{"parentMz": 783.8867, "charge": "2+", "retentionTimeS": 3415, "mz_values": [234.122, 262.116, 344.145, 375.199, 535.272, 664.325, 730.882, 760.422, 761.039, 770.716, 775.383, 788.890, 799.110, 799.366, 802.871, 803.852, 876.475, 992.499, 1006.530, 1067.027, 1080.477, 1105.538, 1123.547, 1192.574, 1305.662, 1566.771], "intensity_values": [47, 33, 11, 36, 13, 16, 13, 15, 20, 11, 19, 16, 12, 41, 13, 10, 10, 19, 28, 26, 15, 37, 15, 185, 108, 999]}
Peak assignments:
a2 234.122
b2 262.116
b3 375.199
y5 535.272
y6 664.325
parent-NH3++ 775.383
y8 876.475
y10 1105.538
y11 1192.574
y12 1305.662
parent 1566.771
Proposed sequence: NFLSDNVIETEASK, probable
Chemical formula: C67H107N17O26
Mass error: +1.0 ppm
Share of listed intensity explained: 85%

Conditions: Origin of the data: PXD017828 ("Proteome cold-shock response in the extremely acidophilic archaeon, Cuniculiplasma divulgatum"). Species of origin: Cuniculiplasma divulgatum. Sample details: strain: S5 (JCM 30642T); material: cells; medium: modified DSMZ medium 88. Digest: trypsin.